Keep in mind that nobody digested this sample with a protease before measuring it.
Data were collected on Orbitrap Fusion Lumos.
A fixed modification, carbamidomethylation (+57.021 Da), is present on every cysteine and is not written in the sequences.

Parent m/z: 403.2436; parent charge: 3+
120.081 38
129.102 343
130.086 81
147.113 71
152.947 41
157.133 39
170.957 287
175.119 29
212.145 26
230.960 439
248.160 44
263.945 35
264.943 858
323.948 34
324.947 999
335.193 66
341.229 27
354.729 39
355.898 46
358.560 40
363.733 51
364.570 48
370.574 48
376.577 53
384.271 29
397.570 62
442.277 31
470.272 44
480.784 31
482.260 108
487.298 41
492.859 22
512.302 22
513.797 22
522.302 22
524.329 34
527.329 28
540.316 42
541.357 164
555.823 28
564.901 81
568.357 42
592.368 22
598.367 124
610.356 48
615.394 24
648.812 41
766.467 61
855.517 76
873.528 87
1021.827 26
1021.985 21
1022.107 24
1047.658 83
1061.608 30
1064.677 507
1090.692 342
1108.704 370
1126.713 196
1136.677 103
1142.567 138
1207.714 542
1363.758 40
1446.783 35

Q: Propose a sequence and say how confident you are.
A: ALREKKFSTK (prob. 99%)

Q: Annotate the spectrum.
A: 120.081 immonium F, 129.102 y1-H2O, 130.086 y1-NH3, 147.113 y1, 157.133 a2, 248.160 y2, 335.193 y3, 341.229 b3, 354.729 b6-H2O(2+), 363.733 b6(2+), 397.570 p-NH3(3+), 442.277 a4, 470.272 b4, 480.784 b8(2+), 482.260 y4, 512.302 y8(2+), 522.302 b9-H2O(2+), 598.367 b5, 610.356 y5, 855.517 b7-H2O, 873.528 b7, 1061.608 b9, 1136.677 y9, 1207.714 p

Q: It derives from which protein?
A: Tyrosine-protein kinase CSK (CSK, P41240), residues 357 to 366.

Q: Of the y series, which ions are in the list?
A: y1, y2, y3, y4, y5, y8 and y9.